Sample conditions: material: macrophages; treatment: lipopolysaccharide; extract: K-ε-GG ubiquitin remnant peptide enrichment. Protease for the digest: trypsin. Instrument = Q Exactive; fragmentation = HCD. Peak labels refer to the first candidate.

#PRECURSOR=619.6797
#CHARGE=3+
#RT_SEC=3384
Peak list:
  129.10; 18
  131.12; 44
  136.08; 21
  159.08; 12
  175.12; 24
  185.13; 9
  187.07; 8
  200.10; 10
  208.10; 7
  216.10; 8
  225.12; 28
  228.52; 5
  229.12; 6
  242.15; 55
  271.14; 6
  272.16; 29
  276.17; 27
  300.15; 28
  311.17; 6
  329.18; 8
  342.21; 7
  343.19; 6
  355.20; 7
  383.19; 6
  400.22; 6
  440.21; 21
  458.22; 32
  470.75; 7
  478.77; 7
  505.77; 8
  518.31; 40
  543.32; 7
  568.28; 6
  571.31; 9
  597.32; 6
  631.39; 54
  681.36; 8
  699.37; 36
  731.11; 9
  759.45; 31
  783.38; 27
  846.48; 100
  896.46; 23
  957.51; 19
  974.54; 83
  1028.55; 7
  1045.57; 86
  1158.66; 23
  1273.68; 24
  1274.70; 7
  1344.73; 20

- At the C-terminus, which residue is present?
  That is arginine (R).

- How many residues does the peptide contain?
  A total of 16 residues.

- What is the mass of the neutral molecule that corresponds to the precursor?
  First m/z − 1.00728, then × 3: 1856.017 Da.

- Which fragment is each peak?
  y1 +R at 175.12, y2 +T at 276.17, y3 +K[GG] at 518.31, y4 +L at 631.39, y5 +Q at 759.45, y6 +S at 846.48, y7 +Q at 974.54, y8 +A at 1045.57, y9 +I at 1158.66, y10 +D at 1273.68, y11 +A at 1344.73, b2 +IQ at 242.15, b3 +S at 329.18, b4 +A at 400.22, b7 +LAD at 699.37, y7-NH3 at 957.51, y7-H2O^2+ at 478.77, y8-NH3 at 1028.55, y9-NH3^2+ at 571.31, b2-NH3 at 225.12, b3-H2O at 311.17, b4-NH3 at 383.19, b7-H2O at 681.36, internal SA at 159.08, internal AL at 185.13, internal AD at 187.07, internal AQ at 200.10, internal QS at 216.10, internal DI at 229.12, internal SAL at 272.16, internal LAD at 300.15

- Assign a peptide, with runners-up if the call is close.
  IQSALADIAQSQLK[GG]TR 99%

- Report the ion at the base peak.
  Assignment for m/z 846.48: y6, i.e. the last 6 residues (SQLKTR), charge 1+.

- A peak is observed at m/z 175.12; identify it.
  m/z: 175.12 | Ion: y1 | Description: the last residue (R), charge 1+

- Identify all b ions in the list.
  b2, b3, b4 and b7.